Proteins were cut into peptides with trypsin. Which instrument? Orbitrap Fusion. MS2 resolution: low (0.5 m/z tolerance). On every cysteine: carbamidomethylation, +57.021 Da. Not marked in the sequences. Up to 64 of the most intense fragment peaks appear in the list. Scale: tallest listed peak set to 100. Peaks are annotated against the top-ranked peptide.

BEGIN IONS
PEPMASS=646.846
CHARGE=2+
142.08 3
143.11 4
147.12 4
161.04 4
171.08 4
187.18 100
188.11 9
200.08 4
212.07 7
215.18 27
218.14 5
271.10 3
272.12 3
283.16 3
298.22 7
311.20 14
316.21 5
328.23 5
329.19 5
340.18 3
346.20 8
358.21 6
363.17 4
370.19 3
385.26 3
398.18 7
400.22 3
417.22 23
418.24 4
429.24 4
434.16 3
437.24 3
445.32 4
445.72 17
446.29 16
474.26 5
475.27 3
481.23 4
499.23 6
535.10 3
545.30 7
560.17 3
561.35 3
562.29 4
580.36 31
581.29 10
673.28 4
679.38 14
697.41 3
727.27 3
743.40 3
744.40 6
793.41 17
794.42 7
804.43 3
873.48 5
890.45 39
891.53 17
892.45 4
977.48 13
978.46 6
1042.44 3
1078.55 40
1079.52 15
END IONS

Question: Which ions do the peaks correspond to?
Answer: 147.12 y1 +K; 218.14 y2 +A; 346.20 y3 +Q; 417.22 y4 +A; 580.36 y5 +Y; 679.38 y6 +V; 340.18 y6²⁺; 793.41 y7 +N; 890.45 y8 +P; 445.72 y8²⁺; 977.48 y9 +S; 1078.55 y10 +T; 215.18 b2 +TI; 316.21 b3 +T; 328.23 y3-H2O; 329.19 y3-NH3; 400.22 y4-NH3; 562.29 y5-H2O; 873.48 y8-NH3; 298.22 b3-H2O; 385.26 b4-H2O; 187.18 a2; 418.24 y4 M+1; 581.29 y5 M+1; 794.42 y7 M+1; 891.53 y8 M+1; 978.46 y9 M+1; 1079.52 y10 M+1

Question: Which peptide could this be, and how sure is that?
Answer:
#1 TITSPNVYAQAK (confidence 99%)

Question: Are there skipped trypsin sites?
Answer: Count: 0.